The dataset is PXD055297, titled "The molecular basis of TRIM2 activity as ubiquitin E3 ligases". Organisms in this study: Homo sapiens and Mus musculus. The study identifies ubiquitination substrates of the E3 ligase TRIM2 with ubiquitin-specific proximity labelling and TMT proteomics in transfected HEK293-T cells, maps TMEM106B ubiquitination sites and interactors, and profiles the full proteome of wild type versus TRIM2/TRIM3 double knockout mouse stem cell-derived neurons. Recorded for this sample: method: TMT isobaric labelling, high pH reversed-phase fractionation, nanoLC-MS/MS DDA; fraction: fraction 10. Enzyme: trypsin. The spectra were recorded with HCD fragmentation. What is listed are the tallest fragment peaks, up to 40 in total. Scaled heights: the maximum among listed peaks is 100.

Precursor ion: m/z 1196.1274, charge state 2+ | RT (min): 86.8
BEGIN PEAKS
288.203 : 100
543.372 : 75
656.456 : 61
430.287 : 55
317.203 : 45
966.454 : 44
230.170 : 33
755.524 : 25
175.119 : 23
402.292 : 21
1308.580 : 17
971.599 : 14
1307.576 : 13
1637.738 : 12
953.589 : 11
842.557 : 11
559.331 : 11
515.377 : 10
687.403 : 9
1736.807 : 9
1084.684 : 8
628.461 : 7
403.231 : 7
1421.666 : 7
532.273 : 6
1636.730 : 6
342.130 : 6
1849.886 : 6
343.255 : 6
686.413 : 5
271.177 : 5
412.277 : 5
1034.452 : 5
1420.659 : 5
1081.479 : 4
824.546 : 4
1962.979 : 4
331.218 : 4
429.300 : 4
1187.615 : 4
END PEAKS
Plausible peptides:
#1 (+229.16)-SILLVSELPEDGFTEEDIR	99%
Modified residues: a TMT 6/10/11-plex tag on the N-terminus
Calculated monoisotopic mass: 2390.2420 Da
Precursor mass error: -0.7 ppm
Bond coverage: 14 of 18
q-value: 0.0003
Neutral mass: 2390.240 Da
Cleavage: one end was not made by the enzyme
Assignments: 175.12: y1 | 230.17: whole tag | 271.18: y2-NH3 | 288.20: y2 | 317.20: b1 | 342.13: int(PED) | 402.29: a2 | 403.23: y3 | 412.28: b2-H2O | 430.29: b2 | 515.38: a3 | 532.27: y4 | 543.37: b3 | 628.46: a4 | 656.46: b4 | 755.52: b5 | 824.55: b6-H2O | 842.56: b6 | 953.59: b7-H2O | 966.45: y8 | 971.60: b7 | 1081.48: y9 | 1084.68: b8 | 1187.62: precursor-NH3(2+) | 1307.58: y11 | 1308.58: y11 iso1 | 1420.66: y12 | 1421.67: y12 iso1 | 1636.73: y14